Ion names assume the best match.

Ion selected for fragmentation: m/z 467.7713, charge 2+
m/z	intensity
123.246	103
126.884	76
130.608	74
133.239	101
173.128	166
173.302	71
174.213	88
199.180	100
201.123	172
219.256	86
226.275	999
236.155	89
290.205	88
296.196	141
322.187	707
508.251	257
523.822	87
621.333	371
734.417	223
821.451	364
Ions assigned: 322.187 is y2 +FR; 508.251 is y4 +AD; 621.333 is y5 +L; 734.417 is y6 +L; 821.451 is y7 +S; 201.123 is b2 +LS; 296.196 is b3-H2O; 173.128 is a2
Candidates, best first: {"LSLLADFR": "99%"}
Mods: none | Molecular formula: C43H71N11O12 | Taxon: Chlamydomonas reinhardtii | Precursor neutral mass: 933.528 Da

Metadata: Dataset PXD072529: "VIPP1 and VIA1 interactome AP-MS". The study covers Synechocystis sp. PCC 6803 and Chlamydomonas reinhardtii. Sample conditions: extract: co-immunoprecipitation eluate, in-gel trypsin digest. Digestion was done with trypsin. The spectra were recorded with HCD fragmentation.